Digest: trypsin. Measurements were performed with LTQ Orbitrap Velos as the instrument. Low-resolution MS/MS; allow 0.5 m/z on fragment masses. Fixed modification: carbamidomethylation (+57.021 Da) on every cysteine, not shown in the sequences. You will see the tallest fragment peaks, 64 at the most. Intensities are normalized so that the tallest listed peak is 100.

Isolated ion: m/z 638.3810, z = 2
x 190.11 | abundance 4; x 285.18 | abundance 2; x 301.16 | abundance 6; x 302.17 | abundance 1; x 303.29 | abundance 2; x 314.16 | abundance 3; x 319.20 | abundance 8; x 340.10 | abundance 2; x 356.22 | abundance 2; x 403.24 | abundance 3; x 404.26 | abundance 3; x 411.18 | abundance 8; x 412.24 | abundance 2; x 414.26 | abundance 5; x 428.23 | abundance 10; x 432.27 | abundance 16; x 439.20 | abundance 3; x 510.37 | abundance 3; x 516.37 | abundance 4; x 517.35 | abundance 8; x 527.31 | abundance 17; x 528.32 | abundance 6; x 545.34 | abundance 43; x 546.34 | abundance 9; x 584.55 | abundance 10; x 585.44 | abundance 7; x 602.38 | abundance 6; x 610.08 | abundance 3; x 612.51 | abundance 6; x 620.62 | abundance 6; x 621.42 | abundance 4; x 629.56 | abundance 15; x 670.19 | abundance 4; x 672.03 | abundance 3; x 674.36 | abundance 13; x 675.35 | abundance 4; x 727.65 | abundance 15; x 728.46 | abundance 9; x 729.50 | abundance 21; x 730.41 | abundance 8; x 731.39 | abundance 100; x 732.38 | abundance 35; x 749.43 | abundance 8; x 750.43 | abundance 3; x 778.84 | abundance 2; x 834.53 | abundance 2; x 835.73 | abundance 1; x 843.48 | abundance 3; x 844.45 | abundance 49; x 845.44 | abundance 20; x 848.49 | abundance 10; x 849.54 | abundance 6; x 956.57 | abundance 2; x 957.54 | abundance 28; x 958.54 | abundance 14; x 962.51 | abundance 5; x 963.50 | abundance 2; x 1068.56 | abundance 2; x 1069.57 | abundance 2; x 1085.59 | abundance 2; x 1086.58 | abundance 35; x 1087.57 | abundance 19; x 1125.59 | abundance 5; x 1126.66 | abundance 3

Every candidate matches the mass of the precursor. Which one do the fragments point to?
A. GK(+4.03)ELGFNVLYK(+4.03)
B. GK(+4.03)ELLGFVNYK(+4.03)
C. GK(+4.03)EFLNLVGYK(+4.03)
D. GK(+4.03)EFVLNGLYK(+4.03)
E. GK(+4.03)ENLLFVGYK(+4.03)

Result: B, GK(+4.03)ELLGFVNYK(+4.03). Matched ions (b and y): 12 for A, 19 for B, 9 for C, 11 for D and 12 for E.

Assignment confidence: 0.99
Ion assignments: 731.39 = y6; 844.45 = y7; 545.34 = b5; 732.38 = y6 iso1; 1086.58 = y9; 957.54 = y8; 845.44 = y7 iso1; 1087.57 = y9 iso1; 527.31 = y4; 432.27 = b4; 629.56 = precursor-H2O²⁺; 958.54 = y8 iso1; 674.36 = y5; 848.49 = b8; 428.23 = y3; 546.34 = b5 iso1; 749.43 = b7; 517.35 = a5; 319.20 = b3; 411.18 = y3-NH3; 301.16 = b3-H2O; 602.38 = b6; 849.54 = b8 iso1; 1125.59 = b10; 962.51 = b9; 414.26 = b4-H2O; 190.11 = b2; 675.35 = y5 iso1; 314.16 = y2; 1126.66 = b10 iso1; 510.37 = y4-NH3; 404.26 = a4; 750.43 = b7 iso1; 610.08 = y10²⁺; 412.24 = y3-NH3 iso1; 1068.56 = y9-H2O; 963.50 = b9 iso1